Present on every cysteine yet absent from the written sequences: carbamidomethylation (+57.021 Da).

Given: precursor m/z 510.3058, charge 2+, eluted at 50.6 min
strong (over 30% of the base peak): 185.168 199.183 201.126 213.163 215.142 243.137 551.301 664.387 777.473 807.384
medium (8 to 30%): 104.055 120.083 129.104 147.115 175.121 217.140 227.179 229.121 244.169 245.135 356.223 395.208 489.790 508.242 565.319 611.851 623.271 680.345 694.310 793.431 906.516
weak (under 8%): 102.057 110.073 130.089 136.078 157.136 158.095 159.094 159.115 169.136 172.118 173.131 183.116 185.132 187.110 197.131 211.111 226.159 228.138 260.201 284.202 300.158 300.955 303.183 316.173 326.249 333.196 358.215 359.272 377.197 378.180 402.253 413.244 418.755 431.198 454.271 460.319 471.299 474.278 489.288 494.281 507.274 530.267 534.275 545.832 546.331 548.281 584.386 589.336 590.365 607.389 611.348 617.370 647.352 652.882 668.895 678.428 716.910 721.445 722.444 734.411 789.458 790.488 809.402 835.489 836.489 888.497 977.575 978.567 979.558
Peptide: LELIGVGYR
Match probability: 99%
Modifications: none
Theoretical neutral mass: 1018.5811 Da
Precursor mass error: +15.6 ppm
Share of listed intensity explained: 38%
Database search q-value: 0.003
Annotated peaks:
102.057,Imm-E
136.078,Imm-Y
158.095,y1-NH3
175.121,y1
215.142,a2
243.137,b2
284.202,int LIG
356.223,b3
377.197,y3-H2O
378.180,y3-NH3
395.208,y3
413.244,int ELIG
494.281,y4
534.275,y5-NH3
551.301,y5
607.389,b6-H2O
664.387,y6
777.473,y7
906.516,y8

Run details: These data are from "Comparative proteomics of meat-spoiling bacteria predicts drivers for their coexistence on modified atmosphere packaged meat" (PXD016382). The sample: material: bacterial cells; medium: meat simulation medium; time: exponential growth phase. Digestion of the proteins employed trypsin. For these measurements the instrument was Q Exactive HF-X and fragmentation was done by HCD.